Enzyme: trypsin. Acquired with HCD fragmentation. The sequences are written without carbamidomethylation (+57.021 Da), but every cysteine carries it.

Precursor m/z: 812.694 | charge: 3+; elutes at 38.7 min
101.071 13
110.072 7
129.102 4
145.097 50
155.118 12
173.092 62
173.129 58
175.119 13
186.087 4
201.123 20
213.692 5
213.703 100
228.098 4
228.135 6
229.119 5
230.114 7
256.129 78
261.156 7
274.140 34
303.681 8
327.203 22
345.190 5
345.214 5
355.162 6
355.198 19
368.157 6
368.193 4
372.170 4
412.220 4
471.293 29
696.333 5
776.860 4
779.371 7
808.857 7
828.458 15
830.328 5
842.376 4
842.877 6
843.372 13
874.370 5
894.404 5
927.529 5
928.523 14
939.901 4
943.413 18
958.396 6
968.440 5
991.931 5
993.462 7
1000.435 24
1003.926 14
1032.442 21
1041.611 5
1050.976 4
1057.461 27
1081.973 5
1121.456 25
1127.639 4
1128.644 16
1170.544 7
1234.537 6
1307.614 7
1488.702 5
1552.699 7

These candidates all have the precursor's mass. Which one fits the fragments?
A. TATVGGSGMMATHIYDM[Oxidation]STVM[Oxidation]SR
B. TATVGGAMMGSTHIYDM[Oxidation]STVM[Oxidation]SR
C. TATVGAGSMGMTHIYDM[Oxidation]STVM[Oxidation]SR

Candidate B.

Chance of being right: 99%
Fragment assignments:
mz,ion
175.119,y1+ +R
696.333,y6+
843.372,y7+ +M[Oxidation]
958.396,y8+ +D
1121.456,y9+ +Y
1234.537,y10+ +I
808.857,y14++
874.370,y15++ +M
939.901,y16++ +M
1003.926,y18++ +GA
1032.442,y19++ +G
1081.973,y20++ +V
173.092,b2+ +TA
274.140,b3+ +T
345.190,y3-CH4SO+
779.371,y7-CH4SO+
894.404,y8-CH4SO+
1057.461,y9-CH4SO+
1170.544,y10-CH4SO+
1307.614,y11-CH4SO+
1552.699,y14-CH4SO+
776.860,y14-CH4SO++
842.376,y15-CH4SO++
1000.435,y19-CH4SO++
256.129,b3-H2O+
355.198,b4-H2O+
412.220,b5-H2O+
145.097,a2+
173.129,TV-CO internal
186.087,GGA internal
201.123,TV internal
110.072,Imm-H
842.877,y15-CH4SO++ isotope